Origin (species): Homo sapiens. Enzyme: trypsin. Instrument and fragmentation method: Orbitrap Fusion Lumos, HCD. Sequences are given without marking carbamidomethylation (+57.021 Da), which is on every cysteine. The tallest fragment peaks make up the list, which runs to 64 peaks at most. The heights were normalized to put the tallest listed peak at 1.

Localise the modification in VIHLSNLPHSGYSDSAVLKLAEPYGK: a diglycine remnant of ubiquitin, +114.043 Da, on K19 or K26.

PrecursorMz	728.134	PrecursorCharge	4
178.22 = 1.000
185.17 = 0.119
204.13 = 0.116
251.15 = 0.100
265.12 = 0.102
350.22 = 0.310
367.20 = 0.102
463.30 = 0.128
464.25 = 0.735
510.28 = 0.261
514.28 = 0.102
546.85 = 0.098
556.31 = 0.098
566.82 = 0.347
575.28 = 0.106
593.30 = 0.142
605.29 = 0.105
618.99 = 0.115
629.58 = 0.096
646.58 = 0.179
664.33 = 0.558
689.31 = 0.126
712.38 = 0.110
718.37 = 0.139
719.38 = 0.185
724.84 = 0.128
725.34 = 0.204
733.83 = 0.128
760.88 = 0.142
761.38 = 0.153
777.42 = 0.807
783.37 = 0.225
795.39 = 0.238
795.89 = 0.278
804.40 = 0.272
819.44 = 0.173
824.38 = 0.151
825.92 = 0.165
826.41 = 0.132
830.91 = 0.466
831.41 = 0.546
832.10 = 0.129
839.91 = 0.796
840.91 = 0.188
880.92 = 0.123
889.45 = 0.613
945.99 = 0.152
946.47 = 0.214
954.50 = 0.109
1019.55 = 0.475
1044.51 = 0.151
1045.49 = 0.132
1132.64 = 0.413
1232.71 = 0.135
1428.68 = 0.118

Modified at K19: VIHLSNLPHSGYSDSAVLK[+114.0429]LAEPYGK. The ions y4 at 464.25, y6 at 664.33 and y7 at 777.42 fit K19 and not K26.

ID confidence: 99%
Fragment annotation: 185.17: a2, 204.13: y2, 251.15: internal-IH, 350.22: b3, 367.20: y3, 463.30: b4, 464.25: y4, 510.28: y8(2+), 556.31: internal-K[+114.0429]LAE, 566.82: y9(2+), 575.28: y5-18, 593.30: y5, 664.33: y6, 760.88: b14(2+), 761.38: b14(2+) iso1, 777.42: y7, 795.39: b15-18(2+), 795.89: b15-17(2+), 804.40: b15(2+), 830.91: b16-18(2+), 831.41: b16-17(2+), 839.91: b16(2+), 889.45: b17(2+), 945.99: b18(2+), 1019.55: y8, 1132.64: y9